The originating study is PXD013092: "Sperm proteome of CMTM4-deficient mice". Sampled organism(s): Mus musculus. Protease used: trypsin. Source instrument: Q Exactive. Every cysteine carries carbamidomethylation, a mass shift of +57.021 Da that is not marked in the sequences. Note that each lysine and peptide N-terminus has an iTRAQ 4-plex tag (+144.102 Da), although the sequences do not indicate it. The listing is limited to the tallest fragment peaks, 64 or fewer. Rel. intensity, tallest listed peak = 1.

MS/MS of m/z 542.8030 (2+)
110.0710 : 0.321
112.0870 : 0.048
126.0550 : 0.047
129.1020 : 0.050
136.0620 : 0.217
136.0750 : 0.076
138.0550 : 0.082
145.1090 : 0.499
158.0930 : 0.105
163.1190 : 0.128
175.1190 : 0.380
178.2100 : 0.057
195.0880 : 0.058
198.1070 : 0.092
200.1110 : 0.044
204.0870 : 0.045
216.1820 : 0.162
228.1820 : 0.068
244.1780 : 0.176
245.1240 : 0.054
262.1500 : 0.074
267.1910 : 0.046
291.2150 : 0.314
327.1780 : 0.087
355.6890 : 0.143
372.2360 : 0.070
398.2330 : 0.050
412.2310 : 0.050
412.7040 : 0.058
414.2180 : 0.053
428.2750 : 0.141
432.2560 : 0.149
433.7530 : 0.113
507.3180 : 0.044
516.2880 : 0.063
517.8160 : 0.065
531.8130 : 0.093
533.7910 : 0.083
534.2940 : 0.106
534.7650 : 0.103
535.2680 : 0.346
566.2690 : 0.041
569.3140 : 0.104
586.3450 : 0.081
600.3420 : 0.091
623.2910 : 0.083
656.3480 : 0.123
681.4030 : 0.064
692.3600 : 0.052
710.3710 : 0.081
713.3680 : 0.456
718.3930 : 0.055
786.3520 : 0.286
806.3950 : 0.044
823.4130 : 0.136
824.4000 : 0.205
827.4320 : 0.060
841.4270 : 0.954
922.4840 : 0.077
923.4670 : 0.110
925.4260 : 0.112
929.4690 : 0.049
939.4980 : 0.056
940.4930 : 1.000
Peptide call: VQGSHGLSR, probability 99%
Precursor mass error: +0.7 ppm; Intensity explained: 51%; Backbone bonds with an ion: 8 of 8; Source protein: Tectonin beta-propeller repeat-containing protein 1 (Tecpr1, Q80VP0); Position in protein: 1101-1109; Order not fixed by the main ion series: none
Peak labels:
Imm-H	110.07
Imm-R-NH3	112.09
intact tag	145.11
y1-NH3	158.09
y1	175.12
int(HG)	195.09
a1	216.18
b1	244.18
y2-NH3	245.12
y2	262.15
b5^2	327.18
b6^2	355.69
b2	372.24
b7^2	412.23
y8-NH3^2	412.70
y4	432.26
b4	516.29
prec-NH3^2	534.29
y5	569.31
y6	656.35
b6-H2O	692.36
b6	710.37
y7	713.37
y8-H2O	823.41
y8-NH3	824.40
y8	841.43